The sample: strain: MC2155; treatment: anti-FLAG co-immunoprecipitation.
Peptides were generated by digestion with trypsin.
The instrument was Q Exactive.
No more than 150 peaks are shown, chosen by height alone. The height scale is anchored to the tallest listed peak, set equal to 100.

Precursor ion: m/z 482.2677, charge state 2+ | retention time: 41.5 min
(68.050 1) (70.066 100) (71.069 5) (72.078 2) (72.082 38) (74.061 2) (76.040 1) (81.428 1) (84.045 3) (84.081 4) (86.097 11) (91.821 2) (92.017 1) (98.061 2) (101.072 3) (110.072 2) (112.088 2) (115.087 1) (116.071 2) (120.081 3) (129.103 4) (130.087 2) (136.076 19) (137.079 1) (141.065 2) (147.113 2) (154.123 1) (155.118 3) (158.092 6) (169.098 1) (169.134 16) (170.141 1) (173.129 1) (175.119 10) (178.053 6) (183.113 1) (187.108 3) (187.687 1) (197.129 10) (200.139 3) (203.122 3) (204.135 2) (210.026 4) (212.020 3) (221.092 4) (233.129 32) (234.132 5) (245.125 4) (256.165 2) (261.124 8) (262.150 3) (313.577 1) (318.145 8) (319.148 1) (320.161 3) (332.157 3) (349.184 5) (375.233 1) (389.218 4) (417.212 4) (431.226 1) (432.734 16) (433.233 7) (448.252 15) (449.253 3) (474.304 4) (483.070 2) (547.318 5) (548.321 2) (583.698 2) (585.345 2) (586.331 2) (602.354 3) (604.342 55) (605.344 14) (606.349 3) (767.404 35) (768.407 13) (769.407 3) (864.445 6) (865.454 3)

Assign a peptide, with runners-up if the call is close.
VPYGVVSSR (99%)

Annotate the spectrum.
- Imm-P, 70.066
- y6, 604.342
- Imm-V, 72.082
- y7, 767.404
- int. PY-CO, 233.129
- Imm-Y, 136.076
- y8^2, 432.734
- a2, 169.134
- y4, 448.252
- y6 iso1, 605.344
- y7 iso1, 768.407
- y1, 175.119
- b2, 197.129
- int. PY, 261.124
- int. PYG, 318.145
- y8^2 iso1, 433.233
- y1-NH3, 158.092
- y8, 864.445
- y5, 547.318
- y3, 349.184
- int. PY-CO iso1, 234.132
- Imm-P iso1, 71.069
- b4, 417.212
- int. YG, 221.092
- a4, 389.218
- y2-NH3, 245.125
- y8 iso1, 865.454
- y7 iso2, 769.407
- y3-NH3, 332.157
- int. YGV, 320.161
- y4 iso1, 449.253
- y6 iso2, 606.349
- y2, 262.150
- int. VS, 187.108
- Imm-R-NH3, 112.088
- y6-H2O, 586.331
- y5 iso1, 548.321
- int. GVV, 256.165
- Imm-Y iso1, 137.079
- y4-NH3, 431.226
- int. PYG iso1, 319.148
- int. VS-H2O, 169.098

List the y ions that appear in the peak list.
y1, y2, y3, y4, y5, y6, y7 and y8.

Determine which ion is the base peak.
The peak at m/z 70.066 belongs to Imm-P, i.e. the immonium ion of proline.

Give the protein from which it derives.
Acetamidase/Formamidase (MSMEI_5212, I7GDZ0), residues 223 to 231 (not unique: other genes encoding it, 1).